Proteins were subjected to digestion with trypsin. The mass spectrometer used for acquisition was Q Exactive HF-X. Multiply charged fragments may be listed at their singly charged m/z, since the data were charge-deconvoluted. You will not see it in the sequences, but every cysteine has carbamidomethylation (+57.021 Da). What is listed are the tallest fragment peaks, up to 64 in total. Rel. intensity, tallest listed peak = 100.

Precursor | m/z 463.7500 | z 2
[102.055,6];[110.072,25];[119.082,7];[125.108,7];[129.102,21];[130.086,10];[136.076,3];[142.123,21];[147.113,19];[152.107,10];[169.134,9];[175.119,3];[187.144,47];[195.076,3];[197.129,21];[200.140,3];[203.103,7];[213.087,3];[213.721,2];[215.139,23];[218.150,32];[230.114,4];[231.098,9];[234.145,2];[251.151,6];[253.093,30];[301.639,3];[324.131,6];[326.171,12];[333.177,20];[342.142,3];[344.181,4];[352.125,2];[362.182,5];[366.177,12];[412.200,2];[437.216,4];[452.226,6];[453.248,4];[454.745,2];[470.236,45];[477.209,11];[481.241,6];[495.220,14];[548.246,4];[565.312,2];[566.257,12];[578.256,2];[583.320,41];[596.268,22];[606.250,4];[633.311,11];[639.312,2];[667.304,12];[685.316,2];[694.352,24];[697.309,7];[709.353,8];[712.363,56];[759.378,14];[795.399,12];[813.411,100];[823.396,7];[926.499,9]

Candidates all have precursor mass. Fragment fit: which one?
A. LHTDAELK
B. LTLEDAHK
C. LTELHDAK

Option: C; peptide: LTELHDAK. The matched b and y ions number 4 for A, 5 for B and 10 for C.

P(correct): 99%
Peak assignments:
imm. E: 102.055
imm. H: 110.072
y1-H2O: 129.102
y1-NH3: 130.086
y1: 147.113
a2: 187.144
b2-H2O: 197.129
y2-H2O: 200.140
int. TE-CO: 203.103
int. TE-H2O: 213.087
b2: 215.139
y2: 218.150
int. TE: 231.098
int. LH: 251.151
int. HD: 253.093
int. HDA: 324.131
b3-H2O: 326.171
y3: 333.177
b3: 344.181
int. LHD: 366.177
int. LHDA: 437.216
y4-H2O: 452.226
prec-H2O²⁺: 454.745
y4: 470.236
int. TELH: 481.241
int. ELHD: 495.220
y5-H2O: 565.312
y5: 583.320
y6-H2O: 694.352
b6: 709.353
y6: 712.363
y7-H2O: 795.399
y7: 813.411
prec: 926.499